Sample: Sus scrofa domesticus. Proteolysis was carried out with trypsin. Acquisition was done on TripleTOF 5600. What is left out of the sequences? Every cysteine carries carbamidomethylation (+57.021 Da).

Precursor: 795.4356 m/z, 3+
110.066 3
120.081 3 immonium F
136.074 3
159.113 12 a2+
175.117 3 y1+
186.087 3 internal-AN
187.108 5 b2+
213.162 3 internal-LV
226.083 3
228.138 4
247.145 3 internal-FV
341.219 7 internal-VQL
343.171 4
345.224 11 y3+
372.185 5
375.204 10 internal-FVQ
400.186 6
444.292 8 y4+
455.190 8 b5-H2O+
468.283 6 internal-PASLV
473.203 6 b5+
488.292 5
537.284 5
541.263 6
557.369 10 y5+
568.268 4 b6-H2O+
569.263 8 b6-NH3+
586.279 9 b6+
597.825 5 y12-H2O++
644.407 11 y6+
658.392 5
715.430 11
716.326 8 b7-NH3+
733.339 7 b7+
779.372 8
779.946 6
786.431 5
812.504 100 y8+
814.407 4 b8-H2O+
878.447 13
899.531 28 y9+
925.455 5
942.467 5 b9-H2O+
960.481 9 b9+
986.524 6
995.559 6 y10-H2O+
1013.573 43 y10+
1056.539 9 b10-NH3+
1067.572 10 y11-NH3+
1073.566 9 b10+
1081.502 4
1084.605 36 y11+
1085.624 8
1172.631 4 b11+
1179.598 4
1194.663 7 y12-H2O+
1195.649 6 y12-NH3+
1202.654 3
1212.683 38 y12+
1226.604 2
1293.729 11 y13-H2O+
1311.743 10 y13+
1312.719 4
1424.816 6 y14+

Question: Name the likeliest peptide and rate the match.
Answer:
  SVDNGIFVQLVQANSPASLVGLR	99%

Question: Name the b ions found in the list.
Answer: b2, b5, b6, b7, b9, b10 and b11.

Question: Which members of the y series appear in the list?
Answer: y1, y3, y4, y5, y6, y8, y9, y10, y11, y12, y13 and y14.

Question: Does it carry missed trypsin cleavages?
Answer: No.